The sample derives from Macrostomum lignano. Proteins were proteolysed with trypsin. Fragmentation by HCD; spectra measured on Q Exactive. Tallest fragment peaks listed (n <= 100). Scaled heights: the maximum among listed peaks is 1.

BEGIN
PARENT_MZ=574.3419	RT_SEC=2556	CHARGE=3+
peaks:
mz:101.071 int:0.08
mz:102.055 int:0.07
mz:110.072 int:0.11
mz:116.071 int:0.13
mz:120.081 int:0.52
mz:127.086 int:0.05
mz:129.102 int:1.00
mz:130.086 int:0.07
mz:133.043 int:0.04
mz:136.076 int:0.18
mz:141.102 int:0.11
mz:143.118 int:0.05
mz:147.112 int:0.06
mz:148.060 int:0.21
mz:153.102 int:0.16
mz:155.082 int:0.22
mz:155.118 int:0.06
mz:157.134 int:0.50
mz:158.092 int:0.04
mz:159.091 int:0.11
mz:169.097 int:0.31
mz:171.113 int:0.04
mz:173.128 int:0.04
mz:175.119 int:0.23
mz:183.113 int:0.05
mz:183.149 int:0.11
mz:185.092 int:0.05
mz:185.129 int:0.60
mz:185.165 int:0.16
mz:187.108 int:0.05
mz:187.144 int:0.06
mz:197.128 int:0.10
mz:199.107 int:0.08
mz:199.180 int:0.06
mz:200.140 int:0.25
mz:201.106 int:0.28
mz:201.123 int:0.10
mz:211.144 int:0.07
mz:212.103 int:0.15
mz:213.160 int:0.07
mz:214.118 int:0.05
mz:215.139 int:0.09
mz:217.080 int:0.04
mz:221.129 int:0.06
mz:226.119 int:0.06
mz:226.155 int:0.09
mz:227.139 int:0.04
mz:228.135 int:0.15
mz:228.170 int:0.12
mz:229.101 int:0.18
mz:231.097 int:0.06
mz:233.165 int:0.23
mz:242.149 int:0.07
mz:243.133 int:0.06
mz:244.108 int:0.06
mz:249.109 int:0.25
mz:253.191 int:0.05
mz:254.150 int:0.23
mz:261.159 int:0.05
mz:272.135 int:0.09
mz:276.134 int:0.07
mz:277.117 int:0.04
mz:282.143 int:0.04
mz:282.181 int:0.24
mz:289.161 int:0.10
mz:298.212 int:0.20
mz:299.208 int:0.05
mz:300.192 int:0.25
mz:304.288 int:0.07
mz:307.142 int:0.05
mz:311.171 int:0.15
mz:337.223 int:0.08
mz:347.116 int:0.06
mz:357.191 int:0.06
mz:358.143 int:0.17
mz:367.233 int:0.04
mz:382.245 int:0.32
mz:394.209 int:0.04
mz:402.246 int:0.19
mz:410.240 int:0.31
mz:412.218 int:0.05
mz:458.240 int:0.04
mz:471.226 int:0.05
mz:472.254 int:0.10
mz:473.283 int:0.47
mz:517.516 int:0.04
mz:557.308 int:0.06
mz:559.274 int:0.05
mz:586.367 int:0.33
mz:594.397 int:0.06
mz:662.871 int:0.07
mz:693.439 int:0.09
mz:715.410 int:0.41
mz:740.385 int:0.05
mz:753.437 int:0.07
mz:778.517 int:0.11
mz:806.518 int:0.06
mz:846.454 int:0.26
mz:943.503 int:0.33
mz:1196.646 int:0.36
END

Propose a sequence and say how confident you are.
- IAIVKPGVPMEIALNR | 0.99

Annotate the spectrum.
mz,ion
102.055,imm. E
157.134,a2
158.092,y1-NH3
175.119,y1
185.129,b2
254.150,internal PGV
272.135,y2-NH3
289.161,y2
298.212,b3
358.143,internal PME
382.245,internal VKPG
402.246,y3
471.226,internal PMEI
472.254,y8++
473.283,y4
586.367,y5
662.871,y12++
715.410,y6
778.517,b8
846.454,y7
943.503,y8
1196.646,y11

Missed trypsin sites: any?
The peptide contains none.

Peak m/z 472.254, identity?
Identity of m/z 472.254: y8++ - the last 8 residues (PMEIALNR), charge 2+.